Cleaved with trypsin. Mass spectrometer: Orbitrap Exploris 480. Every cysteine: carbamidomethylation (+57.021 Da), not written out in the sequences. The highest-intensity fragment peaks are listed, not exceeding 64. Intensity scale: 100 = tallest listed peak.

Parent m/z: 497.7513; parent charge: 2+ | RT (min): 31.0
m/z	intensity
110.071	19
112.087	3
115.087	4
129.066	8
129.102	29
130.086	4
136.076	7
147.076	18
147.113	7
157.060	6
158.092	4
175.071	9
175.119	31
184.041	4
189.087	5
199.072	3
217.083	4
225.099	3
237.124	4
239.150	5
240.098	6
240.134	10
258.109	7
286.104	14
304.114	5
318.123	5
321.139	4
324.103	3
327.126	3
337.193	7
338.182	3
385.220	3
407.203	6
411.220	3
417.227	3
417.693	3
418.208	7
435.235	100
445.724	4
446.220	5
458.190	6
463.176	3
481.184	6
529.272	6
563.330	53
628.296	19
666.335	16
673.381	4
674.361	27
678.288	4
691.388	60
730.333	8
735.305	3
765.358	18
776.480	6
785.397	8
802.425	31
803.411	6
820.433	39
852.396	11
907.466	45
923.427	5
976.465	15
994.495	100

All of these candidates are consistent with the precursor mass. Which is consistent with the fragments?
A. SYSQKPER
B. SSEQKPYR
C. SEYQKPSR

B
Per candidate, the matched b and y ions number 2 for A, 9 for B and 3 for C.

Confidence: high, 99%
Peak identities: 435.24 (y(3)), 994.50 (p), 691.39 (y(5)), 563.33 (y(4)), 907.47 (y(7)), 820.43 (y(6)), 175.12 (y(1)), 802.43 (y(6)-H2O), 674.36 (y(5)-NH3), 147.08 (a(2)), 286.10 (b(3)-H2O), 175.07 (b(2)), 418.21 (y(3)-NH3), 258.11 (int(EQ)), 136.08 (Y immonium), 157.06 (b(2)-H2O), 240.10 (int(EQ-H2O)), 803.41 (y(6)-NH3), 189.09 (int(SE-CO)), 304.11 (b(3)), 445.72 (y(7)-NH3(2+)), 158.09 (y(1)-NH3), 217.08 (int(SE)), 199.07 (int(SE-H2O)), 417.23 (y(3)-H2O), 112.09 (R-NH3 immonium), 338.18 (y(2))